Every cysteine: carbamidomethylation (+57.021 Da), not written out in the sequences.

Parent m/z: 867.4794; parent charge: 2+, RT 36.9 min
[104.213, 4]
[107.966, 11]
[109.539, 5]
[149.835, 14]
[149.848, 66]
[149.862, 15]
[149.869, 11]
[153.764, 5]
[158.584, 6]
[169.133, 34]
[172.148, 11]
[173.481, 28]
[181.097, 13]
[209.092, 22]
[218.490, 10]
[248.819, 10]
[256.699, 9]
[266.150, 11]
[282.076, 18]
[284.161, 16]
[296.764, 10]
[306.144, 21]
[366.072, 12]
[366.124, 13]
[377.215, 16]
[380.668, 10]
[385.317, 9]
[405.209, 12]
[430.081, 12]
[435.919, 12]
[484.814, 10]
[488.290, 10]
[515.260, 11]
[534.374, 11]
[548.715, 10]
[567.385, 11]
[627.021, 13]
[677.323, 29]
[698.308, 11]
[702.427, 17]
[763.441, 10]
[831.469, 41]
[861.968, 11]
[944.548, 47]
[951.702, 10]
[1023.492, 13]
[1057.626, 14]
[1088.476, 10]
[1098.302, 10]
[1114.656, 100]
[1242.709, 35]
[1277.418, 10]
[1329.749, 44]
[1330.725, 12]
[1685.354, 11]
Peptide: (-17.03)-QPPVSQGLLETLK(+114.04)AR
Estimated confidence: 99%
Elemental formula: C76H128N22O24 | Matched intensity: 48% | Bonds covered: 10 of 14 | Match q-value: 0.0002 | Protein's organism: Mus musculus | Observed mass: 1732.944 Da
Fragment assignments:
m/z 181.097: a2
m/z 209.092: b2
m/z 266.150: internal PVS-H2O
m/z 284.161: internal PVS
m/z 306.144: b3
m/z 377.215: a4
m/z 405.209: b4
m/z 488.290: y3
m/z 677.323: b7
m/z 702.427: y5
m/z 763.441: y13++
m/z 831.469: y6
m/z 944.548: y7
m/z 1057.626: y8
m/z 1114.656: y9
m/z 1242.709: y10
m/z 1329.749: y11

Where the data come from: This one is from Mus musculus. Digestion of the proteins employed trypsin. Fragmentation was carried out by HCD, with Orbitrap Fusion as the instrument.